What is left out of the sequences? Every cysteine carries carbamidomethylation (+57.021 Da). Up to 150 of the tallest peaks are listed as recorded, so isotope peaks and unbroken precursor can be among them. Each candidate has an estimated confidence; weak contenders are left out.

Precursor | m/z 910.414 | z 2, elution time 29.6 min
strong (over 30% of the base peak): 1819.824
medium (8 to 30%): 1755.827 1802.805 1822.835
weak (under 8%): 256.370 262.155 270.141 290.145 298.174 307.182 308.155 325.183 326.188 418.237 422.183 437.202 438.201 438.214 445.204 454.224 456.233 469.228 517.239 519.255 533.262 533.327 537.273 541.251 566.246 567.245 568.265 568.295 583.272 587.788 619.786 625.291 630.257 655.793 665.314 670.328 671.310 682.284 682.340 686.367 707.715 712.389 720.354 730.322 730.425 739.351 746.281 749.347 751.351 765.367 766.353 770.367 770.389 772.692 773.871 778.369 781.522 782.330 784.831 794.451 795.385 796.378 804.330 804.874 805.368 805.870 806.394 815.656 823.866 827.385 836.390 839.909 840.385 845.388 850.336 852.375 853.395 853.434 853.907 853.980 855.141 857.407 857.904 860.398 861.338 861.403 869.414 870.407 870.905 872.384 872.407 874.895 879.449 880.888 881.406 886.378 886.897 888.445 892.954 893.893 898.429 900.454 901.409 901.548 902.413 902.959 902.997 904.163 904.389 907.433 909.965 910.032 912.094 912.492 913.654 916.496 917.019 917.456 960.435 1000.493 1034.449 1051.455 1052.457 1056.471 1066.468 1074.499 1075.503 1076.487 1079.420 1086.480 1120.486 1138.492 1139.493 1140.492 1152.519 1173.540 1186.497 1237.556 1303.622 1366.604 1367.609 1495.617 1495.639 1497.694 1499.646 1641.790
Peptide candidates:
1) NPIEEVSFM[Oxidation]SHDKDR	very likely
PTMs: oxidation on M9
Elemental formula: C76H118N22O28S
Monoisotopic mass: 1818.8207 Da
Intensity explained: 60%
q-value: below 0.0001
Neutral mass: 1818.813 Da
Assignments:
y2 290.145
b3 325.183
y3 418.237
b4-NH3 437.202
b4 454.224
y4 533.262
b5-NH3 566.246
b5-NH3 13C 567.245
b5 583.272
b6-NH3 665.314
y5 670.328
b6 682.340
y6-H2O 739.351
b7-H2O 751.351
y13²⁺ 804.874
y13²⁺ 13C 805.368
y14²⁺ 853.395
y7-H2O 886.378
b8-H2O 898.429
p-H2O²⁺ 901.409
y7 904.389
y8 1051.455
y8 13C 1052.457
y9-CH4SO 1074.499
y9-CH4SO 13C 1075.503
y9-H2O 1120.486
y9 1138.492
y9 13C 1139.493
y9 13C2 1140.492
y10 1237.556
y11 1366.604
y11 13C 1367.609
y12 1495.639
y14-CH4SO 1641.790
p 1819.824

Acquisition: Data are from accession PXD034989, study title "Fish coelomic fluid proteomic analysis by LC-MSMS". Cleaved with trypsin. The data come from timsTOF Pro.